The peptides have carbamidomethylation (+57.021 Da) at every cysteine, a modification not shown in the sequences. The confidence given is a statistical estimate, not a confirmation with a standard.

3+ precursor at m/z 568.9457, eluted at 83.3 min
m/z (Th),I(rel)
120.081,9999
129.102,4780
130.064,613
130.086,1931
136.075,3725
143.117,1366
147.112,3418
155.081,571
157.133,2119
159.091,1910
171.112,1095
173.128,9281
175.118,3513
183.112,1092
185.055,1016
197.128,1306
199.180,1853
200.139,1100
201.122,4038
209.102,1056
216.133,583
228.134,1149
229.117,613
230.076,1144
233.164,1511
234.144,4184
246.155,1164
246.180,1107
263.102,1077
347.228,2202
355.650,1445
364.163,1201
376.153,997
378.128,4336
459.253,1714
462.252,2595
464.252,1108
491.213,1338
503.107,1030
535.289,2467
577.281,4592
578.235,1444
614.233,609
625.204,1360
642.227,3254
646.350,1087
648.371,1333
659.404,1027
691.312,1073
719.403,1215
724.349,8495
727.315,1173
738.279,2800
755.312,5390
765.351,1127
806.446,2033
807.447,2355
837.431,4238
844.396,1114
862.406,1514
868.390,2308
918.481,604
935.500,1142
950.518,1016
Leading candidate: DNGM[+15.9949]HALIIFDDLSK - firm
Monoisotopic mass: 1703.8189 Da | Precursor mass error: -2.1 ppm | Cleavages seen: 10 of 14 | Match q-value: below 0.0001 | Taxon: Phaeocystis antarctica | Order taken from the database: D1-N2, G3-A6
Ions assigned:
- imm F, 120.081
- y6, 724.349
- b7, 755.312
- y1-H2O, 129.102
- y5, 577.281
- int. FDD, 378.128
- y7, 837.431
- y2, 234.144
- y1, 147.112
- b6, 642.227
- b7-NH3, 738.279
- y4, 462.252
- b8, 868.390
- y3, 347.228
- y1-NH3, 130.086
- b6-NH3, 625.204
- int. IFDD, 491.213
- a7, 727.315
- b2, 230.076
- int. FD, 263.102
- b7-CH4SO, 691.312
- int. HA, 209.102
- y8, 950.518
- int. DL, 229.117
- a6, 614.233
- y2-H2O, 216.133
Probable co-eluting peptide: SLQSAIASMVK [z=2] - b2 201.122, y2 246.180, y4 464.252, y5 535.289, y6 648.371, y8 806.446

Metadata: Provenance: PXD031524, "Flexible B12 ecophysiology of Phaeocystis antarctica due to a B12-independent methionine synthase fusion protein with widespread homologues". The sample derives from Phaeocystis antarctica. Tryptic digests of culture proteins; trap and C18 reverse-phase nano-LC (140 min gradient) on a Q Exactive Orbitrap, data-dependent top-10 MS2, label-free. Cleaved with trypsin. Instrument for these spectra: Q Exactive.